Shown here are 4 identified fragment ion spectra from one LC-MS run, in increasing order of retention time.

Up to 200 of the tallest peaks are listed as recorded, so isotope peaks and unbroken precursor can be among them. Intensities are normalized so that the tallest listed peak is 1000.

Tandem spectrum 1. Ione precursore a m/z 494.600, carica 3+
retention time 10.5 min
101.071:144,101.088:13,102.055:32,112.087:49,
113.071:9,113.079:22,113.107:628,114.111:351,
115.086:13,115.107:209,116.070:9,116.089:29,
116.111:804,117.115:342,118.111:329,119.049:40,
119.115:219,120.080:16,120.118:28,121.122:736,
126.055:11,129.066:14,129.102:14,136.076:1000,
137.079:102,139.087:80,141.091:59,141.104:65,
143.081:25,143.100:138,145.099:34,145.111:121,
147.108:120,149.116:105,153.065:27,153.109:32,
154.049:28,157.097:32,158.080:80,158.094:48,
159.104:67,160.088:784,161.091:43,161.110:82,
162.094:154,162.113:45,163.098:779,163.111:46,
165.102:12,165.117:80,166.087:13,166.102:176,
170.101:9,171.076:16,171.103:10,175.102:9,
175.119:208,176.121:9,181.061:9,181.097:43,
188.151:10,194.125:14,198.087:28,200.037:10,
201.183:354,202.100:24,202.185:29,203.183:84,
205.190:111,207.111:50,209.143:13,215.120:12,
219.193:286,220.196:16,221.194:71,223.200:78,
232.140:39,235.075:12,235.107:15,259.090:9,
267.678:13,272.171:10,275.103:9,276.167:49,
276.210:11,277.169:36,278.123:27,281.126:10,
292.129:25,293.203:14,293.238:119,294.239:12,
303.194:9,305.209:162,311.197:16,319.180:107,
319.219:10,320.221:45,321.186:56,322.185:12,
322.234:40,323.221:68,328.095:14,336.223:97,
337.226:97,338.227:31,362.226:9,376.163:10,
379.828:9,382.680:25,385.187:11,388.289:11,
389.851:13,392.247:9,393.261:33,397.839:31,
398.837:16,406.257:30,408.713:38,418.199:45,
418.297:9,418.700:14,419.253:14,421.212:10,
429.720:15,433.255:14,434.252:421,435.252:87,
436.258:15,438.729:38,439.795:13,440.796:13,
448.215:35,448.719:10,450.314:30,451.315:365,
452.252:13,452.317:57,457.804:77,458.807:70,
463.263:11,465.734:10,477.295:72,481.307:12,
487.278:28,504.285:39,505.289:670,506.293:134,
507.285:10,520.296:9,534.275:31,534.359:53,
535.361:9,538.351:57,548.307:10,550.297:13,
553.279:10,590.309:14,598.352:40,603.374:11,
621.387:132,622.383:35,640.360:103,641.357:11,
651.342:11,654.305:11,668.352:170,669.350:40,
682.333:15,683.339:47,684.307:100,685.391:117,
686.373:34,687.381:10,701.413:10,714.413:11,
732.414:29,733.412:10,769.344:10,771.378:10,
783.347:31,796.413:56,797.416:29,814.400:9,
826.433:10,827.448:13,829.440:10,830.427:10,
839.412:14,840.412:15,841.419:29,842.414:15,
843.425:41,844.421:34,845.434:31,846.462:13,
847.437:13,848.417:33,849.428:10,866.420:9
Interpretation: (+304.21)-EAYQSM(+15.99)K(+304.21) with an M+1 precursor (0.85); (+304.21)-EAYQ(+0.98)SM(+15.99)K(+304.21) (0.10)
Annotation for the first candidate: 451.32: y_1, 598.35: y_2, 685.39: y_3, 434.25: b_1, 505.29: b_2, 668.35: b_3, 796.41: b_4, 621.39: y_3-CH4SO, 487.28: b_2-H2O, 866.42: b_5-NH3, 406.26: a_1, 477.30: a_2, 640.36: a_3, 101.07: imm. Q, 102.06: imm. E, 136.08: imm. Y, 305.21: whole tag, 113.11: reporter, 114.11: reporter, 115.11: reporter, 116.11: reporter, 117.12: reporter, 118.11: reporter, 119.12: reporter, 120.12: reporter, 121.12: reporter, 137.08: imm. Y isotope, 435.25: b_1 isotope, 436.26: b_1 2nd isotope, 452.32: y_1 isotope, 506.29: b_2 isotope, 669.35: b_3 isotope, 797.42: b_4 isotope

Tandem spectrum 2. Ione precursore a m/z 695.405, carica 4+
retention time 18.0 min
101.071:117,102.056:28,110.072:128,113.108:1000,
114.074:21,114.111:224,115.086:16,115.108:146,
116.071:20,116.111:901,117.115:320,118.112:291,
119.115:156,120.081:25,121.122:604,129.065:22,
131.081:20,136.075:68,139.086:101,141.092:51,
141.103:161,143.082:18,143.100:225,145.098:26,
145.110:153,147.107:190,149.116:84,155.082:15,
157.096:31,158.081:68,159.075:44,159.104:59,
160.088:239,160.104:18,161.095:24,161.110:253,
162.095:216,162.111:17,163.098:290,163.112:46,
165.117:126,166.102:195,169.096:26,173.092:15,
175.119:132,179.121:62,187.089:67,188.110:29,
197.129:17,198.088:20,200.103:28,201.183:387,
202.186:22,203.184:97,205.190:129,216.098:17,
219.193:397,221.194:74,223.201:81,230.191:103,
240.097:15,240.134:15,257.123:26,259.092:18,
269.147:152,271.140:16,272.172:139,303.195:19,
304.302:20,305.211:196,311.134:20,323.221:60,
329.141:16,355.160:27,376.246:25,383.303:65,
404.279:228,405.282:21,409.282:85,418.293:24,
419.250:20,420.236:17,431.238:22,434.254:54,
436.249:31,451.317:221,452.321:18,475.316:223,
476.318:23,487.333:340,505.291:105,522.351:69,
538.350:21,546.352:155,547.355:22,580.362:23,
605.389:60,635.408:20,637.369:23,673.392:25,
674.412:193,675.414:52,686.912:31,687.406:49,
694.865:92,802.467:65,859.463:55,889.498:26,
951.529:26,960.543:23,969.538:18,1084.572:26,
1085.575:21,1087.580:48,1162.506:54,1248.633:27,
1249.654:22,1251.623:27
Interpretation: (+304.21)-VAAQQSATGTSVVTVRPSQPGK(+304.21) with an M+1 precursor (0.90)
Annotation: 451.32: y_1, 605.39: y_3, 303.20: y_3++, 686.91: y_10++, 404.28: b_1, 475.32: b_2, 546.35: b_3, 674.41: b_4, 802.47: b_5, 889.50: b_6, 960.54: b_7, 101.07: imm. Q, 305.21: whole tag, 113.11: reporter, 114.11: reporter, 115.11: reporter, 116.11: reporter, 117.12: reporter, 118.11: reporter, 119.12: reporter, 121.12: reporter, 405.28: b_1 isotope, 452.32: y_1 isotope, 476.32: b_2 isotope, 547.36: b_3 isotope, 675.41: b_4 isotope

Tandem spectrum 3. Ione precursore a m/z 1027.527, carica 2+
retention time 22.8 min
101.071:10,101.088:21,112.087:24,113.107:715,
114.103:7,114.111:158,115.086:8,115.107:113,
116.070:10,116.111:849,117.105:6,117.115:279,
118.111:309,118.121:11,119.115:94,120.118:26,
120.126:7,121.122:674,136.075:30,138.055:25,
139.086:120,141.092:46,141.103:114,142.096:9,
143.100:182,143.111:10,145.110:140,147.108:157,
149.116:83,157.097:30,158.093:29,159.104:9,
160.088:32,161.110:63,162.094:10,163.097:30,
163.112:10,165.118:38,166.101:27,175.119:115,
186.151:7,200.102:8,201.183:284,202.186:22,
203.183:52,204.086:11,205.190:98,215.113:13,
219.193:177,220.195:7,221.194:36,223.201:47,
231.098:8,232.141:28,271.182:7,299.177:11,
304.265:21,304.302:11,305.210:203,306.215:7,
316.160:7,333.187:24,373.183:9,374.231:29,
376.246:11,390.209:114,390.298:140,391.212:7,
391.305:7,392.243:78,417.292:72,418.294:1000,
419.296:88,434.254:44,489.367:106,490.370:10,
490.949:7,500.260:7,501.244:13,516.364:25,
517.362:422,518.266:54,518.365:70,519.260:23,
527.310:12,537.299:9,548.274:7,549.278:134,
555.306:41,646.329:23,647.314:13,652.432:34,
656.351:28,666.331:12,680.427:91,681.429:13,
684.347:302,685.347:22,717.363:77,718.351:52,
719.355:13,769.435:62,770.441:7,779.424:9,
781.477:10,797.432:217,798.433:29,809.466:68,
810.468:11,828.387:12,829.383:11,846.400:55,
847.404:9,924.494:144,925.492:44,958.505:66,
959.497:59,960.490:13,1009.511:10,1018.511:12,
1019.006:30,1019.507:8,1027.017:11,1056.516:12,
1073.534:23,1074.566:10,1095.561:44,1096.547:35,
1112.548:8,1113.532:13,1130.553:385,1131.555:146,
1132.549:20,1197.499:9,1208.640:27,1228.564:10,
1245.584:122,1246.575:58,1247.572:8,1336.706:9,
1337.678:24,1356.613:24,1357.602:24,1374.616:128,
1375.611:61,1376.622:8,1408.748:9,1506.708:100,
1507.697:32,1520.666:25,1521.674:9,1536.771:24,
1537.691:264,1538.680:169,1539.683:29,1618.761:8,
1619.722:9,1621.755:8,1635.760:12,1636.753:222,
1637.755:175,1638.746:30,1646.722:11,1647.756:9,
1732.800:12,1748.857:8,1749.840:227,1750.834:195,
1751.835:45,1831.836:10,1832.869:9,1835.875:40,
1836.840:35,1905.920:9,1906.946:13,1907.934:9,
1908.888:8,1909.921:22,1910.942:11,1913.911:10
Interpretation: (+304.21)-LVYEDGNLQ(+0.98)AQQGTGR (0.90); (+304.21)-LVYEDGNLQAQ(+0.98)QGTGR (0.05)
Annotation for the first candidate: 175.12: y_1, 232.14: y_2, 333.19: y_3, 390.21: y_4, 518.27: y_5, 646.33: y_6, 717.36: y_7, 846.40: y_8, 1073.53: y_10, 1130.55: y_11, 1245.58: y_12, 1374.62: y_13, 1537.69: y_14, 1636.75: y_15, 418.29: b_1, 517.36: b_2, 680.43: b_3, 809.47: b_4, 924.49: b_5, 1095.56: b_7, 1208.64: b_8, 1337.68: b_9, 1408.75: b_10, 1536.77: b_11, 158.09: y_1-NH3, 215.11: y_2-NH3, 316.16: y_3-NH3, 373.18: y_4-NH3, 500.26: y_5-H2O, 501.24: y_5-NH3, 828.39: y_8-H2O, 1056.52: y_10-NH3, 1112.55: y_11-H2O, 1113.53: y_11-NH3, 1228.56: y_12-NH3, 1356.61: y_13-H2O, 1520.67: y_14-NH3, 1618.76: y_15-H2O, 1619.72: y_15-NH3, 390.30: a_1, 489.37: a_2, 652.43: a_3, 781.48: a_4, 1018.51: parent-H2O++, 1019.01: parent-NH3++, 200.10: internal AQ, 101.07: imm. Q, 112.09: imm. R-NH3, 136.08: imm. Y, 305.21: whole tag, 113.11: reporter, 114.10: reporter, 114.11: reporter, 115.11: reporter, 116.11: reporter, 117.11: reporter, 117.12: reporter, 118.11: reporter, 118.12: reporter, 119.12: reporter, 120.12: reporter, 121.12: reporter, 306.22: whole tag isotope, 391.21: y_4 isotope, 391.31: a_1 isotope, 419.30: b_1 isotope, 490.37: a_2 isotope, 518.37: b_2 isotope, 681.43: b_3 isotope, 810.47: b_4 isotope, 847.40: y_8 isotope, 925.49: b_5 isotope, 1019.51: parent-NH3++ isotope, 1131.56: y_11 isotope, 1132.55: y_11 2nd isotope, 1375.61: y_13 isotope, 1376.62: y_13 2nd isotope, 1521.67: y_14-NH3 isotope, 1637.76: y_15 isotope, 1638.75: y_15 2nd isotope

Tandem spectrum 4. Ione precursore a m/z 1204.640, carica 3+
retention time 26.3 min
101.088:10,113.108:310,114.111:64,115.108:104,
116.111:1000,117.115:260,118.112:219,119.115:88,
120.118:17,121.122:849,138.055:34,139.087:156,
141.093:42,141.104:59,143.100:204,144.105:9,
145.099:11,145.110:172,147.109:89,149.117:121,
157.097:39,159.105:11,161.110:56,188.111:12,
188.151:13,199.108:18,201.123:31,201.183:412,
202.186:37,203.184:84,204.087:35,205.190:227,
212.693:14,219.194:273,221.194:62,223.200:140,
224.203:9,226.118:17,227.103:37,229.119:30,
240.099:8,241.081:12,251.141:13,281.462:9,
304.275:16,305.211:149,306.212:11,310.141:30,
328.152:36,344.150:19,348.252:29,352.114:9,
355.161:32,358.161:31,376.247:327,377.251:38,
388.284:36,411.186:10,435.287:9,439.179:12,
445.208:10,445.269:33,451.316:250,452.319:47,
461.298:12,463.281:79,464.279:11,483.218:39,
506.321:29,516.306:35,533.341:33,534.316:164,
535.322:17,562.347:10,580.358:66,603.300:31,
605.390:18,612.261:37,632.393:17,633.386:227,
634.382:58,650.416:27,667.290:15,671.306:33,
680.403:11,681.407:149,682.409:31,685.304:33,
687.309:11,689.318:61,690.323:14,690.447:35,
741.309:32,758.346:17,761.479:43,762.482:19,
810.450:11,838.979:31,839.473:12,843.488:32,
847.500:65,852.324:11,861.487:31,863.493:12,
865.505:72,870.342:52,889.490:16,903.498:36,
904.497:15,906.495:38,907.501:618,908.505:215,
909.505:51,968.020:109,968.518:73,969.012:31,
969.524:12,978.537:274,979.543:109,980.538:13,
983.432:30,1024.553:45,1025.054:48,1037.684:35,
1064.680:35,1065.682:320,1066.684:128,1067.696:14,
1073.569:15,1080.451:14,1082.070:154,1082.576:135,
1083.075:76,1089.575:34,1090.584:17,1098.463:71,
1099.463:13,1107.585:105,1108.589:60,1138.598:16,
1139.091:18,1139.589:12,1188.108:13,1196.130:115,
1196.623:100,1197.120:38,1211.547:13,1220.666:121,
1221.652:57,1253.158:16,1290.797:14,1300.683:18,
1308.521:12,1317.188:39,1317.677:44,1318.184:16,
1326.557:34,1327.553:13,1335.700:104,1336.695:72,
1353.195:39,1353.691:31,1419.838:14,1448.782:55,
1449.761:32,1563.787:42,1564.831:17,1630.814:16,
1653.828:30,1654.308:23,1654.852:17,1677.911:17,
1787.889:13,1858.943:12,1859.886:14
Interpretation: (+304.21)-ASAVK(+304.21)PQEQEEEIDIDLEAPETEK(+304.21) with an M+1 precursor (0.99)
Annotation: 451.32: y_1, 580.36: y_2, 681.41: y_3, 810.45: y_4, 907.50: y_5, 978.54: y_6, 1107.59: y_7, 1220.67: y_8, 1335.70: y_9, 1448.78: y_10, 1563.79: y_11, 376.25: b_1, 463.28: b_2, 534.32: b_3, 633.39: b_4, 1065.68: b_5, 533.34: b_5++, 1290.80: b_7, 1419.84: b_8, 838.98: b_10++, 903.50: b_11++, 968.02: b_12++, 1024.55: b_13++, 1082.07: b_14++, 1138.60: b_15++, 1196.13: b_16++, 1317.19: b_18++, 562.35: y_2-H2O, 889.49: y_5-H2O, 1089.58: y_7-H2O, 1787.89: y_13-H2O, 445.27: b_2-H2O, 516.31: b_3-H2O, 1073.57: b_14-NH3++, 348.25: a_1, 435.29: a_2, 506.32: a_3, 605.39: a_4, 1037.68: a_5, 199.11: internal PE-CO, 201.12: internal ID-CO, 226.12: internal PQ, 227.10: internal PE, 229.12: internal ID, 310.14: internal PET-H2O, 328.15: internal PET, 355.16: internal PQE, 358.16: internal EID, 483.22: internal PQEQ, 612.26: internal PQEQE, 690.45: internal SAVK(+304.21), 305.21: whole tag, 113.11: reporter, 114.11: reporter, 115.11: reporter, 116.11: reporter, 117.12: reporter, 118.11: reporter, 119.12: reporter, 120.12: reporter, 121.12: reporter, 306.21: whole tag isotope, 377.25: b_1 isotope, 452.32: y_1 isotope, 535.32: b_3 isotope, 682.41: y_3 isotope, 839.47: b_10++ isotope, 908.51: y_5 isotope, 909.51: y_5 2nd isotope, 968.52: b_12++ isotope, 969.01: b_12++ 2nd isotope, 979.54: y_6 isotope, 980.54: y_6 2nd isotope, 1025.05: b_13++ isotope, 1066.68: b_5 isotope, 1067.70: b_5 2nd isotope, 1082.58: b_14++ isotope, 1083.08: b_14++ 2nd isotope, 1090.58: y_7-H2O isotope, 1108.59: y_7 isotope, 1139.09: b_15++ isotope, 1139.59: b_15++ 2nd isotope, 1196.62: b_16++ isotope, 1197.12: b_16++ 2nd isotope, 1336.70: y_9 isotope

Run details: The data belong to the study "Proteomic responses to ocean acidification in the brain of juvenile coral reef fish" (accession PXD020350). organism=Acanthochromis polyacanthus. Protease for the digest: trypsin. Instrument for these spectra: Q Exactive HF.